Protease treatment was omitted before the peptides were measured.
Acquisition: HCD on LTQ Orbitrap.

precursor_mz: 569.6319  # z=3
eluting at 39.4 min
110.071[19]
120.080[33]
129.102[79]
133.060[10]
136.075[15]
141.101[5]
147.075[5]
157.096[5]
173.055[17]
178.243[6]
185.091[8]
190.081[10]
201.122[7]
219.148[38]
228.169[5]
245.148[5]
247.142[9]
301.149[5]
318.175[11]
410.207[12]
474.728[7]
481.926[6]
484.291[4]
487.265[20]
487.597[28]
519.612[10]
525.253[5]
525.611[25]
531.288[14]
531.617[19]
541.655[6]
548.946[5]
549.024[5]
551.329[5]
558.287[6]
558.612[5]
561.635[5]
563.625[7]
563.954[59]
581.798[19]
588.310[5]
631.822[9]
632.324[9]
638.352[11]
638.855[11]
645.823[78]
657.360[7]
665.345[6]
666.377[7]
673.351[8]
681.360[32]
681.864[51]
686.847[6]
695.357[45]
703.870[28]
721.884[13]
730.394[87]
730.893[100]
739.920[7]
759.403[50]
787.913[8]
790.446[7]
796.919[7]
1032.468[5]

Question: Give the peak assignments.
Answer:
  133.060 y1
  190.081 y2
  318.175 y3
  531.288 y13 3+
  410.207 b6 2+
  474.728 b7 2+
  525.253 b8 2+
  581.798 b9 2+
  645.823 b10 2+
  695.357 b11 2+
  759.403 b12 2+
  787.913 b13 2+
  173.055 y2-NH3
  301.149 y3-NH3
  1032.468 b8-NH3
  686.847 b11-NH3 2+
  201.122 a2
  563.625 p-H2O 3+
  563.954 p-NH3 3+
  228.169 int VK
  136.075 Imm-Y
  531.617 y13 3+ M+1

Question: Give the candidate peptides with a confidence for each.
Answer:
- DLYRRDETIQVKGN | confident